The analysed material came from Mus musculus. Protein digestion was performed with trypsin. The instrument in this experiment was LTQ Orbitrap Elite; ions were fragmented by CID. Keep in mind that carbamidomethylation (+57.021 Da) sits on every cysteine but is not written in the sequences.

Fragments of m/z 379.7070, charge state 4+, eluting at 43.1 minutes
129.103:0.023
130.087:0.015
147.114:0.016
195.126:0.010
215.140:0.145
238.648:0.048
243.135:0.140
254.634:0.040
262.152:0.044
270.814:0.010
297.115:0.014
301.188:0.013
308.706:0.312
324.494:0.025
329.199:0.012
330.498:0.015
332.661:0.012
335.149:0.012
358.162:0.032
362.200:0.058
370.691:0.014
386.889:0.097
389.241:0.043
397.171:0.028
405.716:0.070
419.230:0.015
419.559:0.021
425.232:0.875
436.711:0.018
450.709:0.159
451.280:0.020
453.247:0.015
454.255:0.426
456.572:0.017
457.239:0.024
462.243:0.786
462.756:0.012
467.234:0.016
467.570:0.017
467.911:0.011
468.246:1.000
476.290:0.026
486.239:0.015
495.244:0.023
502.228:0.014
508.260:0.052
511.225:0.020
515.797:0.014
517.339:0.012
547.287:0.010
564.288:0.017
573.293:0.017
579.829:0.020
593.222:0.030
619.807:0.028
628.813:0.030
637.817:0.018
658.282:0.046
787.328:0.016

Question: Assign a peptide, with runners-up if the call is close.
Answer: IEDQEREVKLEK 99%

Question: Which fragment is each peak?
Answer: 468.246 [y11+++], 425.232 [y10+++], 308.706 [y5++], 450.709 [b7++], 215.140 [a2], 243.135 [b2], 386.889 [y9+++], 389.241 [y3], 358.162 [b3], 457.239 [b11+++], 129.103 [y1-H2O], 579.829 [y9++], 451.280 [y7++], 564.288 [b9++], 147.114 [y1], 130.087 [y1-NH3], 515.797 [y8++], 301.188 [y7+++], 517.339 [y4], 195.126 [y3++]

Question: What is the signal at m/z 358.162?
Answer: m/z 358.162, ion b3, the first 3 residues (IED), charge 1+.

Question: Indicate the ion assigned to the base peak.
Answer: Ion: y11+++. m/z: 468.246. Corresponds to the last 11 residues (EDQEREVKLEK), charge 3+.

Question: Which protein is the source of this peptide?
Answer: Kinesin heavy chain isoform 5C (Kif5c, P28738), residues 757 to 768 (not unique: other genes encoding it, 2).